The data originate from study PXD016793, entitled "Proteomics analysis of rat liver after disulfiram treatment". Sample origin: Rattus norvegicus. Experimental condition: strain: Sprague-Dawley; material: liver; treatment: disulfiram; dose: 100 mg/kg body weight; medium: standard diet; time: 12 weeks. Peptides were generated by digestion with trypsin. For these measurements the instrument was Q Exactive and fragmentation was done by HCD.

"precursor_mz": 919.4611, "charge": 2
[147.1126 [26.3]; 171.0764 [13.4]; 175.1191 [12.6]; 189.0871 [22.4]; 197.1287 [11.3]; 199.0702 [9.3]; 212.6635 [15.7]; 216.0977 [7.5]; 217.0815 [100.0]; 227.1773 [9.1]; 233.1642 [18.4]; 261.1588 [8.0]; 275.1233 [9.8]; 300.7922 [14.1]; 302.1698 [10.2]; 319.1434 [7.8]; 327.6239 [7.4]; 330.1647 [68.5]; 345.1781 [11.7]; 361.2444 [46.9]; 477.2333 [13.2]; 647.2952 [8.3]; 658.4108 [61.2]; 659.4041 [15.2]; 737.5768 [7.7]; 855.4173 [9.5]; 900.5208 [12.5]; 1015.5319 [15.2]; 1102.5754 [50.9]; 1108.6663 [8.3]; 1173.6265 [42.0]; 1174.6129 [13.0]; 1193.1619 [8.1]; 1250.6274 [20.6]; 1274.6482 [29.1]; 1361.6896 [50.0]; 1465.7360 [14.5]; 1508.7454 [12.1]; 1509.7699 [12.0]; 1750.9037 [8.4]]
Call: SQ[Deamidated]IFSTASDNQPTVTIK (very strong)
Precursor mass error: -1.6 ppm
Intensity explained: 73%
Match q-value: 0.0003
Taxon: Rattus norvegicus
Neutral mass: 1836.908 Da
Residues the ladder does not order: N10-Q11, P12-V14, T15-I16
Peak labels:
- y1, 147.1126
- y3, 361.2444
- y6, 658.4108
- y8, 900.5208
- y9, 1015.5319
- y10, 1102.5754
- y11, 1173.6265
- y12, 1274.6482
- y13, 1361.6896
- y14, 1508.7454
- y16, 1750.9037
- b2, 217.0815
- b3, 330.1647
- b4, 477.2333
- b2-H2O, 199.0702
- b6-H2O, 647.2952
- a2, 189.0871
- a3, 302.1698
- int. IF-CO, 233.1642
- int. IF, 261.1588